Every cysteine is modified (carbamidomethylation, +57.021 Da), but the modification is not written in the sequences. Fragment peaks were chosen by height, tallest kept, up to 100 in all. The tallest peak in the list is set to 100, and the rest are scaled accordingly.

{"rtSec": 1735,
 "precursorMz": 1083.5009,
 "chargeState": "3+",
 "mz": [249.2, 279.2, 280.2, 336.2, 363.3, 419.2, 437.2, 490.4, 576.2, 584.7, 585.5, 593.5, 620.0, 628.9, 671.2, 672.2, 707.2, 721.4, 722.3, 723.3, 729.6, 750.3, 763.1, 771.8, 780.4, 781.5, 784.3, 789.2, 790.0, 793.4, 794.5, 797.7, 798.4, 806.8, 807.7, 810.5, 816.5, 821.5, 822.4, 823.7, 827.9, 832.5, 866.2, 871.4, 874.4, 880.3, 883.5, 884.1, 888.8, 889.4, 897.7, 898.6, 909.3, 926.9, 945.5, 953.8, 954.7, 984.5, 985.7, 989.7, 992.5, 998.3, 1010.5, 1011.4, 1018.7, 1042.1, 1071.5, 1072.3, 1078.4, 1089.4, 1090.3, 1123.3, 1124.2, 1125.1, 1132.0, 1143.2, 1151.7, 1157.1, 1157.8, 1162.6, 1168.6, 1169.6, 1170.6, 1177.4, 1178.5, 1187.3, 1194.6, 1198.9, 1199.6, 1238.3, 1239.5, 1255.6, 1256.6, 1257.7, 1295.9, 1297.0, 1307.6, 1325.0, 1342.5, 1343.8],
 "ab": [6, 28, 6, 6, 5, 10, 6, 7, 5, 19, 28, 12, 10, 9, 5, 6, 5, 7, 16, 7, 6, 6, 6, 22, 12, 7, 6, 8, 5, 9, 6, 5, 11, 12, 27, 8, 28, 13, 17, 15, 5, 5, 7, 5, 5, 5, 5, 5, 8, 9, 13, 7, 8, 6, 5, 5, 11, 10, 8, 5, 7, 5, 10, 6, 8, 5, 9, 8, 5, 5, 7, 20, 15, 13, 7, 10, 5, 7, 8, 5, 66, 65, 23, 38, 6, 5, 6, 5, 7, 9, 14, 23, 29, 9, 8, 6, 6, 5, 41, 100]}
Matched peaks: 363.3: y3, 593.5: y5, 722.3: y6, 821.5: y7, 984.5: y8, 1071.5: y9, 1168.6: y10, 584.7: y10(2+), 1255.6: y11, 1342.5: y12, 822.4: b8, 909.3: b9, 1010.5: b10, 620.0: b12(2+), 780.4: b15(2+), 897.7: b17(2+), 992.5: b10-H2O, 723.3: y6 M+1, 1011.4: b10 M+1, 1072.3: y9 M+1
Potential peptides:
- SSSRGPSYSTIN[Deamidated]GYTAYISSPSYVETESTR [highly likely]
Molecular formula: C139H210N36O54; Monoisotopic mass: 3247.4793 Da; Matched intensity: 26%; Backbone bonds with an ion: 15 of 29; Protein's organism: Caenorhabditis elegans; Measured neutral mass: 3247.481 Da

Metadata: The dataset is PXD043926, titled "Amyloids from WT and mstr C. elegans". Material from Caenorhabditis elegans was analysed. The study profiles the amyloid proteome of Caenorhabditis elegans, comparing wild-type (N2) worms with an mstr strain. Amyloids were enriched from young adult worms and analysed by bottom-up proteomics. Conditions of this sample: strain: N2; genotype: wild type; material: whole worms; time: young adult; extract: amyloid enrichment (water-recovered, NaCl-precipitated insoluble fraction). For digestion, trypsin was used. Fragmentation by HCD; spectra measured on Orbitrap Fusion Lumos. Fragments were measured at unit resolution, so match them within 0.5 m/z.